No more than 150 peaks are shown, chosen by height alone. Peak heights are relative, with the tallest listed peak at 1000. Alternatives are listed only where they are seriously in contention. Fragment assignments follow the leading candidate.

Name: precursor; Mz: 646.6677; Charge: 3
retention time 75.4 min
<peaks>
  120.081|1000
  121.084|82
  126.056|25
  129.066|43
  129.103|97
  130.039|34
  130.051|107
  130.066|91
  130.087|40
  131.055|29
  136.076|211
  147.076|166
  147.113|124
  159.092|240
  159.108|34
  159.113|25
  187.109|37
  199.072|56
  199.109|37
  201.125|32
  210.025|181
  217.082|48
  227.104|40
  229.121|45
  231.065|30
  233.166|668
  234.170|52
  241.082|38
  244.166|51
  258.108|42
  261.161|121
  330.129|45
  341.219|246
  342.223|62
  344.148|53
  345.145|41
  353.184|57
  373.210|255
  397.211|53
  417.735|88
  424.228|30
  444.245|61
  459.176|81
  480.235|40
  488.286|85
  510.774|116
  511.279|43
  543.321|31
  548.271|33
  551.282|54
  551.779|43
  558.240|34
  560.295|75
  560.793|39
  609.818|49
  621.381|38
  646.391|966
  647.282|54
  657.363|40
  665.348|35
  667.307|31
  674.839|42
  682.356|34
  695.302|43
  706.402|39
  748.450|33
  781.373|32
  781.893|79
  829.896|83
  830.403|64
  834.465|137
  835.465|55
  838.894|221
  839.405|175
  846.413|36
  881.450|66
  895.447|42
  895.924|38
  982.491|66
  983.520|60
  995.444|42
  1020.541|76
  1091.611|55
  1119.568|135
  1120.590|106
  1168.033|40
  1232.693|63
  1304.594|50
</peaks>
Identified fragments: 129.066 is y1-H2O; 130.051 is y1-NH3; 131.055 is y1-NH3 M+1; 147.076 is y1; 159.092 is immonium W; 258.108 is y2-NH3; 345.145 is y3-NH3; 417.735 is b6^2; 480.235 is b3; 510.774 is b7^2; 511.279 is b7^2 M+1; 706.402 is b5; 834.465 is b6; 835.465 is b6 M+1; 1020.541 is b7; 1232.693 is b9
Possible peptides:
- [+57.0215]-RHEILQWVLQTDSQQ: very weak, 25%
- RH[+57.0215]EILQWVLQTDSQQ: very weak, 10%
Too few site-determining ions to place the modification firmly.

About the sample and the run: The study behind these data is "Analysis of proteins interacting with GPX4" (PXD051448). The origin of the sample is Homo sapiens. Proteolysis: trypsin. Spectra were recorded on LTQ Orbitrap using HCD fragmentation.